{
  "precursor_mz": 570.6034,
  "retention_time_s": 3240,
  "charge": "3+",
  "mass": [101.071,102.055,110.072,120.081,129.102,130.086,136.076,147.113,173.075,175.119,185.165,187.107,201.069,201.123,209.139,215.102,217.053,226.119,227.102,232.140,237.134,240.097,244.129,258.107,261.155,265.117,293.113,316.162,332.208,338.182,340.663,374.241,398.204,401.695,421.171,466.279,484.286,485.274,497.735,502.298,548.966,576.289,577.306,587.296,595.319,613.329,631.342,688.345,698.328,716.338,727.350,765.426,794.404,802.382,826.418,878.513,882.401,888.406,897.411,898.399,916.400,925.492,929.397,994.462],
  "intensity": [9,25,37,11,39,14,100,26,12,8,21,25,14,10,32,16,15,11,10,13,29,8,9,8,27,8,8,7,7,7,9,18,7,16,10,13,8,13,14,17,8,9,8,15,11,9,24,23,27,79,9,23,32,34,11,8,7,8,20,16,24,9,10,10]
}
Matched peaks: y1 = 147.113; y2 = 261.155; y3 = 374.241; y4 = 502.298; y5 = 631.342; y6 = 794.404; y7 = 897.411; y8 = 994.462; y8^2+ = 497.735; b4 = 484.286; b5 = 587.296; b6 = 716.338; b8 = 916.400; y1-H2O = 129.102; y1-NH3 = 130.086; y2-NH3 = 244.129; y4-NH3 = 485.274; y5-H2O = 613.329; b4-H2O = 466.279; b6-H2O = 698.328; a1 = 102.055; a2 = 201.123; a6 = 688.345; a8 = 888.406; internal-PC-CO = 173.075; internal-PC = 201.069; internal-EP = 227.102; internal-EQ-H2O = 240.097; internal-EQ = 258.107; internal-YE-CO = 265.117; internal-YE = 293.113; internal-YEQ = 421.171; Q immonium = 101.071; Y immonium = 136.076
Best candidate: EVRVCEPCYEQLNK
Reliability: near certain, 99%
Lower-ranked matches: none
Chemical formula: C72H116N20O24S2; Calculated monoisotopic mass: 1708.7913 Da; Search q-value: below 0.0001; From protein: Hepatocyte growth factor-regulated tyrosine kinase substrate (Hgs, Q99LI8); Residues: 208-221; Measured neutral mass: 1708.788 Da; Order not shown by the fragments: E1-V4

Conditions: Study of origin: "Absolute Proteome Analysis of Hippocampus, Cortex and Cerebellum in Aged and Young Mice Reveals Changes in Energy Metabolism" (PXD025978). The specimen is from Mus musculus. Sample conditions: strain: C57BL/10J; extract: SDS lysate, MED FASP LysC and trypsin digest. The digest was prepared with trypsin. Mass spectrometer: Q Exactive HF. Fragmentation method: HCD.